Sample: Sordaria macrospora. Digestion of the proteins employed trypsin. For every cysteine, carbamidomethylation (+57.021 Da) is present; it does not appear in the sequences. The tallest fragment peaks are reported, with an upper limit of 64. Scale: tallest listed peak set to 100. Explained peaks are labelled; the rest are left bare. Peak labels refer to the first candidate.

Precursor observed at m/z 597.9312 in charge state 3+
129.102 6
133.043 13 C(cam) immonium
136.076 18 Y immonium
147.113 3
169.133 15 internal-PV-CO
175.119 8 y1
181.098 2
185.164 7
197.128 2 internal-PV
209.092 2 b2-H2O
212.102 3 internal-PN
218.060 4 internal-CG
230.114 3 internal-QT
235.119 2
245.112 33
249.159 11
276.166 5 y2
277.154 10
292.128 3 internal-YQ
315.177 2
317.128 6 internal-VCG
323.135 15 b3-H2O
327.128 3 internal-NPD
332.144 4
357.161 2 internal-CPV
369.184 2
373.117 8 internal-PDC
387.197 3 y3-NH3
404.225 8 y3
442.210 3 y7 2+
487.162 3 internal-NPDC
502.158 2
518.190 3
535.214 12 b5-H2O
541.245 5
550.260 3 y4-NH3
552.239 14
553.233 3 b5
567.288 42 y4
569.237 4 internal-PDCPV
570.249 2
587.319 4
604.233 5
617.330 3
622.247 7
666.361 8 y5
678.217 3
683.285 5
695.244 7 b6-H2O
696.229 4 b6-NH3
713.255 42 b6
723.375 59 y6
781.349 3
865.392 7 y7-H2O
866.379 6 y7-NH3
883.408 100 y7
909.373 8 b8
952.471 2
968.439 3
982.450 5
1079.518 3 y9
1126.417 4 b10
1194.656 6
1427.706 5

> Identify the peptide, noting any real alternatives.
EPNPDCPVCGVYQTR
Conf.: 99%

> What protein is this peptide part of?
Ubiquitin-activating enzyme E1-like (SMACR_07257, A0A8S8ZMW9), residues 454 to 468.

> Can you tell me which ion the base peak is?
At m/z 883.408 the ion is y7, which denotes the last 7 residues (CGVYQTR), charge 1+.

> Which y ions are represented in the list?
y1, y2, y3, y4, y5, y6, y7 and y9.